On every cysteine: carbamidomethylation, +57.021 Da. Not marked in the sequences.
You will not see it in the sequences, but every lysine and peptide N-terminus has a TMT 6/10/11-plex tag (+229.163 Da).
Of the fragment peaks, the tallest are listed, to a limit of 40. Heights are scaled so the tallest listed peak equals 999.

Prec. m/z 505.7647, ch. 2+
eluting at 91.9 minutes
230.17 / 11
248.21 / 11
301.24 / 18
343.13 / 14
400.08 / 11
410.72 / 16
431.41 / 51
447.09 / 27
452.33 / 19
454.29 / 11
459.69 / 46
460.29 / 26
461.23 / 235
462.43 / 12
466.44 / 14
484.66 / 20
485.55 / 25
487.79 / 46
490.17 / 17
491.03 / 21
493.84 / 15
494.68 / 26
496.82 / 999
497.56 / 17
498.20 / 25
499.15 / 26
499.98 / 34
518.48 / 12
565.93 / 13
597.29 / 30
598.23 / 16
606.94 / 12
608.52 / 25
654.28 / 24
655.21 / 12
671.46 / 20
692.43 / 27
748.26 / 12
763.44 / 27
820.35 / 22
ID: MALM(+15.99)AGTA
Confidence in the match: 0.55
Next best: M(+15.99)ALMAGTA (confidence 0.40)
The site of the modification is ambiguous.
Explained peaks (best match): b4 692.43, b5 763.44, b6 820.35, b7++ 461.23, precursor-H2O++ 496.82

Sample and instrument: In terms of species, the sample is from Paratrimastix pyriformis. The sample was digested using trypsin. Spectra from Orbitrap Fusion, fragmentation method CID. Fragment m/z values are accurate only to about 0.5.